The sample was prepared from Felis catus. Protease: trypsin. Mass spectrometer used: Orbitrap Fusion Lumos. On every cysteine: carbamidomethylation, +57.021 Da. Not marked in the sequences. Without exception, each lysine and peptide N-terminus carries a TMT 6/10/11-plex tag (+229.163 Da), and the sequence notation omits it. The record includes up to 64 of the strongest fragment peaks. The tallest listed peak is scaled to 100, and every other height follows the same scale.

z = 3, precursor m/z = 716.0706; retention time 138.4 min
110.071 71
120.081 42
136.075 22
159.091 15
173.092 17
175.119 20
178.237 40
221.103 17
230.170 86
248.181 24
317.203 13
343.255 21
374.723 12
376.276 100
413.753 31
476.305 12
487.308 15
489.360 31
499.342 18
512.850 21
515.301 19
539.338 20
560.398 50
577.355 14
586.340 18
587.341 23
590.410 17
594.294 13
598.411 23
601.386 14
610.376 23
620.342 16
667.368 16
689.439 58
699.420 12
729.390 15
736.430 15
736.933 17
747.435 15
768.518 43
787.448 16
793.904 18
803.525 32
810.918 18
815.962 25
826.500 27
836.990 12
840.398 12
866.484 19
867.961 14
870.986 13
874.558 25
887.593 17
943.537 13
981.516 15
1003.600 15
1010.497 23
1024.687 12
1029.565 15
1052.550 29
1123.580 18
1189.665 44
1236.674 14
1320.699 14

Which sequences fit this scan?
IFSIIAEGEMHEAIK (confidence 0.99)

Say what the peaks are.
y1 = 376.276, cleaved tag = 230.170, Imm-H = 110.071, y4 = 689.439, y3 = 560.398, b9 = 1189.665, Imm-F = 120.081, b5 = 803.525, y5^2 = 413.753, y2 = 489.360, y5 = 826.500, b6 = 874.558, b1 = 343.255, b12^2 = 793.904, b11^2 = 729.390, b7 = 1003.600, b3 = 577.355, b10 = 1320.699

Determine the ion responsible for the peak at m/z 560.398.
The peak at m/z 560.398 is y3: the last 3 residues (AIK), charge 1+.

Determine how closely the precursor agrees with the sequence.
Against the calculated m/z of 716.0709, the error is -0.5 ppm.

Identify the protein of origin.
Importin N-terminal domain-containing protein (IPO5, A0ABI7YHW3), residues 1056 to 1070.